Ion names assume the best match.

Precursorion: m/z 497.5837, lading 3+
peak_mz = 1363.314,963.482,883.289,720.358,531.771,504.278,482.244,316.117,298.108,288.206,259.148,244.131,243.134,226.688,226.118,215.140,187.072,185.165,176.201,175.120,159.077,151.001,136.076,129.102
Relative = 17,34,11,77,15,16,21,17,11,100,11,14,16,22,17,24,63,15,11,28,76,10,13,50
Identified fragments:
  175.120 y1
  288.206 y2
  504.278 y4
  720.358 y6
  963.482 y8
  482.244 y8^2+
  187.072 b2
  316.117 b3
  244.131 y4-17^2+
  298.108 b3-18
  159.077 a2
  215.140 int. EL-28
  243.134 int. EL
Peptide candidates:
- DAELVDKSETDLR, probability 99%
Calculated monoisotopic mass: 1489.7260 Da
Mass error: +2.2 ppm
Explained intensity: 72%
Organism: Homo sapiens
Measured neutral mass: 1489.729 Da
Order not shown by the fragments: D1-A2, L4-V5, D6-K7, S8-E9, T10-D11

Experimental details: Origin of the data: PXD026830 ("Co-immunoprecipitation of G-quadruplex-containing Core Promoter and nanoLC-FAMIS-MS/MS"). Origin (species): Homo sapiens. Conditions of this sample: strain: HEK293T; material: nuclear extract; extract: pull-down with biotinylated G4-containing core promoter DNA; treatment: vehicle (DMSO). Digestion was done with trypsin. Fragmentation: HCD; instrument: Orbitrap Exploris 480.